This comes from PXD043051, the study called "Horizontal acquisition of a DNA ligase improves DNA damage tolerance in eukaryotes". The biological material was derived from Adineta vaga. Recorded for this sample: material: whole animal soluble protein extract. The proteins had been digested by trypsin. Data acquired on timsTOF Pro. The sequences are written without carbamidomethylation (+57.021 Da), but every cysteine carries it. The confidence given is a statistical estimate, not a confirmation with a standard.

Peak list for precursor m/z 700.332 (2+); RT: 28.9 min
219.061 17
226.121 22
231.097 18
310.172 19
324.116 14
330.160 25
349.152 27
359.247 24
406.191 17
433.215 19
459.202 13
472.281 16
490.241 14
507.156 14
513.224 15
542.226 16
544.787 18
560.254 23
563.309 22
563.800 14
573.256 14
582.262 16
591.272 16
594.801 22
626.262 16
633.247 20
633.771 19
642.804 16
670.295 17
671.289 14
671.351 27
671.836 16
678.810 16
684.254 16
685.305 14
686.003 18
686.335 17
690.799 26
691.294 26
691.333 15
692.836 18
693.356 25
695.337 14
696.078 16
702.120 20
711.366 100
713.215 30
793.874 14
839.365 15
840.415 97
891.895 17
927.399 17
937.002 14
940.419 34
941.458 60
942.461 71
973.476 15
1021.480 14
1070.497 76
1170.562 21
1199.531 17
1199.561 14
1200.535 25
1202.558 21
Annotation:
- y2, 310.172
- b3, 330.160
- b4, 459.202
- b5, 560.254
- y11-H2O 2+, 591.272
- b6-H2O, 671.289
- prec-H2O 2+, 691.333
- y7-H2O, 693.356
- y7, 711.366
- y8, 840.415
- y9, 941.458
- y9 iso1, 942.461
- y10, 1070.497
- y11, 1199.531
- y11 iso1, 1200.535
Rank 1: SIEETEGSSGLYK
Conf.: 99%
Calculated monoisotopic mass: 1398.6515 Da; Bond coverage: 6 of 12; Neutral mass: 1398.649 Da; Order not shown by the fragments: S1-I2, G7-L11, Y12-K13